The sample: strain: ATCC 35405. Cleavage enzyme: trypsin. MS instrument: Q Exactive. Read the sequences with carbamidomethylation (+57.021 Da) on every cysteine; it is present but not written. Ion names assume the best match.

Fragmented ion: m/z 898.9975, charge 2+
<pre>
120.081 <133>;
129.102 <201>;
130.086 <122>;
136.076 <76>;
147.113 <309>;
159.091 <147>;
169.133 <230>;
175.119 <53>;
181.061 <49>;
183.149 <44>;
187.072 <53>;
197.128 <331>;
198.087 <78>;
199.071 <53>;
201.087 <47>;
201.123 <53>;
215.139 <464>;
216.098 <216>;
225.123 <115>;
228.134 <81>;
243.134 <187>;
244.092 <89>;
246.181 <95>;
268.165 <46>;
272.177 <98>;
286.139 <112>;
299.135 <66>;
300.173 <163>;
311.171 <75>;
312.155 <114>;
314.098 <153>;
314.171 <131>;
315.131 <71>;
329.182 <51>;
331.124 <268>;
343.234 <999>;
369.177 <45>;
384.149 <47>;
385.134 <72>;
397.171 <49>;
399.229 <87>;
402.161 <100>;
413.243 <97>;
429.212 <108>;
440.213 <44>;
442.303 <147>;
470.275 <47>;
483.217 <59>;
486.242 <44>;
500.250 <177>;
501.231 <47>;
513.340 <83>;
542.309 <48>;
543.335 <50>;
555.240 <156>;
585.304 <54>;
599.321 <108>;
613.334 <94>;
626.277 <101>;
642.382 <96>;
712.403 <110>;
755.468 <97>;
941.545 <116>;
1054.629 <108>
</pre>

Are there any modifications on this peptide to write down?
The answer is no.

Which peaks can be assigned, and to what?
- 129.102: y1-H2O
- 130.086: y1-NH3
- 147.113: y1
- 159.091: immonium W
- 169.133: VP-CO internal
- 187.072: DA internal
- 197.128: VP internal
- 198.087: SQ-H2O internal
- 201.087: EA internal
- 201.123: LS internal
- 215.139: a2
- 216.098: SQ internal
- 225.123: b2-H2O
- 243.134: b2
- 244.092: QD internal
- 246.181: y2
- 268.165: AVP internal
- 272.177: LW-CO internal
- 286.139: DAV internal
- 300.173: LW internal
- 311.171: LSQ-H2O internal
- 312.155: b3-H2O
- 314.171: IEA internal
- 315.131: QDA internal
- 329.182: LSQ internal
- 331.124: SQD internal
- 343.234: y3
- 402.161: SQDA internal
- 413.243: IEAV internal
- 429.212: WIE internal
- 440.213: b4-H2O
- 442.303: y4
- 470.275: AVLW internal
- 500.250: WIEA internal
- 513.340: y5
- 555.240: b5-H2O
- 626.277: b6-H2O
- 642.382: y6
- 755.468: y7
- 941.545: y8
- 1054.629: y9

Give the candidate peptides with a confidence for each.
ELSQDAVLWIEAVPVK
Conf.: 99%

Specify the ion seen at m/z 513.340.
m/z 513.340 is identified as y5, representing the last 5 residues (AVPVK), charge 1+.

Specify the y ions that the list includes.
y1, y2, y3, y4, y5, y6, y7, y8 and y9.